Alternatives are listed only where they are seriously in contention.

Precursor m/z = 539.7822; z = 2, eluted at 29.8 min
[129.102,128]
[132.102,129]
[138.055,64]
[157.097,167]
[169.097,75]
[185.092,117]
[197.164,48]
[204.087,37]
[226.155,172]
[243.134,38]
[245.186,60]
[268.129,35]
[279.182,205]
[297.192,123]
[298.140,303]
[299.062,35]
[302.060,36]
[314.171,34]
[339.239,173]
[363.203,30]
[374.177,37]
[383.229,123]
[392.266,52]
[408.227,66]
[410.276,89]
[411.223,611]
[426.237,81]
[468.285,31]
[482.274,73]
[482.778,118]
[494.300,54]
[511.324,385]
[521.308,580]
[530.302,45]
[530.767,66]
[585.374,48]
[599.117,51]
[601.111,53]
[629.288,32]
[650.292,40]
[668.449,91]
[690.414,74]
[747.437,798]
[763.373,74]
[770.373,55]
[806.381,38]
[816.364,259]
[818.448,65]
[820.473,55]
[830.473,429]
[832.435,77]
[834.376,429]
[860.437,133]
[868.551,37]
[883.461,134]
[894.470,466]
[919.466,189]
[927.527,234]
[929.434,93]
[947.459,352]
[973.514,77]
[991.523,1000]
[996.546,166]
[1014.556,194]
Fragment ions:
m/z 132.102: y(1)
m/z 245.186: y(2)
m/z 690.414: y(6)
m/z 747.437: y(7)
m/z 894.470: y(8)
m/z 991.523: y(9)
m/z 185.092: b(2)
m/z 834.376: b(8)
m/z 947.459: b(9)
m/z 830.473: y(8)-CH4SO
m/z 927.527: y(9)-CH4SO
m/z 973.514: y(9)-H2O
m/z 268.129: b(3)-CH4SO
m/z 770.373: b(8)-CH4SO
m/z 816.364: b(8)-H2O
m/z 883.461: b(9)-CH4SO
m/z 157.097: a(2)
m/z 806.381: a(8)
m/z 919.466: a(9)
Putative peptide: SPM(+15.99)GTRSTLL
Posterior probability: 99%
Also possible: nothing close
Modifications: oxidation on M3
Molecular formula: C44H79N13O16S
Calculated mass: 1077.5488 Da
Explained intensity: 50%
Bonds covered: 6 of 9
Protein: Furin (FURIN, P09958)
Residues: 507-516
Species: Homo sapiens
Measured neutral mass: 1077.550 Da
Stretches of unproven order: T5-T8

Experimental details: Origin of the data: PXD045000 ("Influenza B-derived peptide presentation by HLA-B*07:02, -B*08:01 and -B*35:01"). Organism of origin: Homo sapiens. The sample: strain: C1R.B*07:02; material: B-lymphoblastoid cells; genotype: transfected with HLA-B*07:02; treatment: uninfected; extract: HLA class I peptides immunopurified with W6/32 antibody; fraction: pool 6. No protease digestion was performed before the peptides were measured. Run on Q Exactive.